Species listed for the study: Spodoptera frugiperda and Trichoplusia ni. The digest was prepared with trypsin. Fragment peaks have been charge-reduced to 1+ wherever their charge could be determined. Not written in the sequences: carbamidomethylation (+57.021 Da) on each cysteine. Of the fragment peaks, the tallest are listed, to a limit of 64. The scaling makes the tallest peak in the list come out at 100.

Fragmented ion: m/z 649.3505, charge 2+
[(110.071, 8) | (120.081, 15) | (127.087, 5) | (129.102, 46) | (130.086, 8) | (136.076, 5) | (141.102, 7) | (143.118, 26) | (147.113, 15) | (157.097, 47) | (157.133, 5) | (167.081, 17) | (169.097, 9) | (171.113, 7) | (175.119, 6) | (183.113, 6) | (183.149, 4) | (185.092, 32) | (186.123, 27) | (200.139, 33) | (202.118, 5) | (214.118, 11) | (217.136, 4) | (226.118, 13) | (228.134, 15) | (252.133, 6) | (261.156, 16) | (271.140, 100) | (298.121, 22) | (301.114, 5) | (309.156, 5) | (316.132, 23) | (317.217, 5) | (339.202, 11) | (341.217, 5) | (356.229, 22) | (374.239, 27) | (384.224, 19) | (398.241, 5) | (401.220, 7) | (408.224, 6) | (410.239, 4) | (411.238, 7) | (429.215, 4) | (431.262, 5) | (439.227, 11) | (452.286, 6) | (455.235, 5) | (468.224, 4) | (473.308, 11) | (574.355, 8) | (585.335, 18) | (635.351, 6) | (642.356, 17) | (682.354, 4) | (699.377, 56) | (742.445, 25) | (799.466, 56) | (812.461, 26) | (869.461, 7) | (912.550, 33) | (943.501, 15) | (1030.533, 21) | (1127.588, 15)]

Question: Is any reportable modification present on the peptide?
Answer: No, none.

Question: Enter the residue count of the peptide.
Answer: The peptide has 14 residues.

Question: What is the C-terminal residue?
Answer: Lysine, written K.

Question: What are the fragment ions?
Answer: 147.11 y1 | 261.16 y2 | 374.24 y3 | 431.26 y4 | 585.34 y6 | 642.36 y7 | 699.38 y8 | 812.46 y9 | 943.50 y10 | 1030.53 y11 | 1127.59 y12 | 171.11 b2 | 129.10 y1-H2O | 130.09 y1-NH3 | 356.23 y3-H2O | 682.35 y8-NH3 | 468.22 b5-H2O | 143.12 a2 | 228.13 internal LGG | 298.12 internal PSM-H2O | 316.13 internal PSM | 429.22 internal LPSM | 439.23 internal PGGLN

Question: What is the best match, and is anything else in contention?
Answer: GLPSMLGGPGGLNK (secure)

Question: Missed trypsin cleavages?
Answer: Count: 0.